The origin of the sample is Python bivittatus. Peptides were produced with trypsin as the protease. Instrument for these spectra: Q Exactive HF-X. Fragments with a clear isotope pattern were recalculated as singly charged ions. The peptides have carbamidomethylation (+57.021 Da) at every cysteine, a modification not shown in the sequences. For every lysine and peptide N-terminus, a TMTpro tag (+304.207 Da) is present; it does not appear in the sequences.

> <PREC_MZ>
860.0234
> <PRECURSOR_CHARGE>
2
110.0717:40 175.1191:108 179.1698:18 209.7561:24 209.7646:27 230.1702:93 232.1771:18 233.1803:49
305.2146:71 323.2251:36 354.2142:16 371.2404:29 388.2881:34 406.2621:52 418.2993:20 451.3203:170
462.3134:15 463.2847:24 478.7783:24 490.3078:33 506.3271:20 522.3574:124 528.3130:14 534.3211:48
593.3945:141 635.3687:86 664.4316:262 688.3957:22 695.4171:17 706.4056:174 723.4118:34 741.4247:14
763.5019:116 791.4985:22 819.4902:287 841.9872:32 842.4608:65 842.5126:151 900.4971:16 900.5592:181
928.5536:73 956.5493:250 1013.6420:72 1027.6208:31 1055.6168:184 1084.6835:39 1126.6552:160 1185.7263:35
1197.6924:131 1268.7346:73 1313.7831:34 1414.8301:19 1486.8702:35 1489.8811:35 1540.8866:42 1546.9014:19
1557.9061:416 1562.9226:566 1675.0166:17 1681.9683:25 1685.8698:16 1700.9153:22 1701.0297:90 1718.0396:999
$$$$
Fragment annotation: 819.4902 = b6, 664.4316 = y4, 956.5493 = b7, 1055.6168 = b8, 900.5592 = y6, 706.4056 = b5, 451.3203 = y1, 1126.6552 = b9, 593.3945 = y3, 1197.6924 = b10, 522.3574 = y2, 763.5019 = y5, 635.3687 = b4, 928.5536 = a7, 1268.7346 = b11, 1013.6420 = y7, 305.2146 = tag ion, 406.2621 = b1, 534.3211 = b3, 110.0717 = immonium H, 1084.6835 = y8, 1185.7263 = y9, 1313.7831 = y11, 1027.6208 = a8, 478.7783 = b7^2+, 463.2847 = b2, 688.3957 = b5-18, 791.4985 = a6, 506.3271 = a3, 528.3130 = b8^2+
Proposed sequence: TGATALHVAAAK - near certain, 99%
PTMs: only the fixed ones; Calculated mass: 1718.0336 Da; Precursor mass error: -0.8 ppm; Intensity explained: 48%; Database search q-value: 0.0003; Residues the ladder does not order: none